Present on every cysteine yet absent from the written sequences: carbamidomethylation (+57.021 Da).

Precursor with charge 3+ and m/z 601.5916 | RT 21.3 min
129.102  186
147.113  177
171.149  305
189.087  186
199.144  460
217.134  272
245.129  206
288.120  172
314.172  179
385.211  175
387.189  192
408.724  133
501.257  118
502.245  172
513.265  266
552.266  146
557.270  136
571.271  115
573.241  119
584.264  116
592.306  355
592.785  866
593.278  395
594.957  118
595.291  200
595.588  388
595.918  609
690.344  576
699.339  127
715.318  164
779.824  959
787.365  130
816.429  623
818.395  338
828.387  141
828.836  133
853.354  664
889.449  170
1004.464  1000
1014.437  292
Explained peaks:
147.113 y1
502.245 y8(2+)
779.824 y12(2+)
853.354 y13(2+)
245.129 b2
828.836 b13(2+)
129.102 y1-H2O
217.134 a2
595.588 precursor-H2O(3+)
595.918 precursor-NH3(3+)
Shortlist:
  PFECHECGKSFNYK, 0.90
Elemental formula: C79H111N21O24S2 | Calculated mass: 1801.7552 Da | Backbone bonds with an ion: 4 of 13 | Measured neutral mass: 1801.753 Da | Stretches of unproven order: E3-E6, C7-Y13

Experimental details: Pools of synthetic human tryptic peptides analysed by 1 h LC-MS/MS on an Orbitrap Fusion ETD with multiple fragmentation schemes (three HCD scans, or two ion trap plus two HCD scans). Conditions of this sample: run type: standard. Dissociation method: HCD. The peptides are synthetic standards.